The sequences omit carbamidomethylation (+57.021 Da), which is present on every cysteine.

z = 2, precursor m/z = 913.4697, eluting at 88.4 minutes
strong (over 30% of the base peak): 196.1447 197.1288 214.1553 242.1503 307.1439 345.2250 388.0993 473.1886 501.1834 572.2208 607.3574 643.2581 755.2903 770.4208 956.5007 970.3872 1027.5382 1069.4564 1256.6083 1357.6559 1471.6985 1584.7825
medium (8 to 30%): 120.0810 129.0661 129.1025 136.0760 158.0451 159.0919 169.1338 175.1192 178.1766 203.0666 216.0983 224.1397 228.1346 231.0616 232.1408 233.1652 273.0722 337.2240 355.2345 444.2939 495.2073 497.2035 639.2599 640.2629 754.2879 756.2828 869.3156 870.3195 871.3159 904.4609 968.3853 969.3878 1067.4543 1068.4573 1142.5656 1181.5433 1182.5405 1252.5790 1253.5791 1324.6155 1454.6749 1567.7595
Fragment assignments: y(1)+ = 175.12; y(2)+ = 232.14; y(3)+ = 345.23; y(4)+ = 444.29; y(5)+ = 607.36; y(6)+ = 770.42; y(7)+ = 956.50; y(8)+ = 1027.54; y(9)+ = 1142.57; y(10)+ = 1256.61; y(11)+ = 1357.66; y(12)+ = 1471.70; y(13)+ = 1584.78; b(2)+ = 242.15; b(3)+ = 355.23; y(12)-NH3+ = 1454.67; y(13)-NH3+ = 1567.76; b(2)-H2O+ = 224.14; b(3)-H2O+ = 337.22; a(2)+ = 214.16; precursor-H2O++ = 904.46; NT internal = 216.10; LN internal = 228.13; imm Y = 136.08; imm W = 159.09
Best match: QILNTNDAWYYVLGR
Certainty: very high, 99%
Elemental formula: C84H124N22O24; Monoisotopic mass: 1824.9159 Da; Precursor error: +4.9 ppm; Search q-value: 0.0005; Peptide ends: one end was not made by the enzyme

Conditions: Protein cleavage by trypsin. Fragment spectra were generated by HCD and measured on Orbitrap Fusion Lumos.